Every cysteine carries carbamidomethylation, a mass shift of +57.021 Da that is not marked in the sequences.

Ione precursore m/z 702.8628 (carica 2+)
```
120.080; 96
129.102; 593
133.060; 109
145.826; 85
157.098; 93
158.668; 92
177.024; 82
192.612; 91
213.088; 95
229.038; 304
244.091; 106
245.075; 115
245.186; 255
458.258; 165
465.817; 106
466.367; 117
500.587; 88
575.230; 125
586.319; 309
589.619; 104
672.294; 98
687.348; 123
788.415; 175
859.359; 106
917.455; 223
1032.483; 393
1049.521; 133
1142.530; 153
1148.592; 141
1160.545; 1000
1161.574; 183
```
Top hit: KETVQTTEDQIL
Confidence in the match: 99%
Theoretical neutral mass: 1403.7144 Da
Explained intensity: 49%
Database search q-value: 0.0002
Protein match: Vinculin (VCL, P18206)
Taxon: Homo sapiens
Order not shown by the fragments: K1-V4
Peak annotations:
ion	m/z
y2	245.19
b4	458.26
b5	586.32
b7	788.42
b8	917.46
b9	1032.48
b10	1160.55
b10-H2O	1142.53
internal DQ	244.09
internal ED	245.08

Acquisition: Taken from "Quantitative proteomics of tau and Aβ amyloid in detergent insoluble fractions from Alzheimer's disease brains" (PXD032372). The sample analysed here came from Homo sapiens. Sample conditions: material: frontal cortex; clinical group: Alzheimer's disease. Proteolysis was carried out with Lys-N. Data were collected with HCD fragmentation on Orbitrap Eclipse.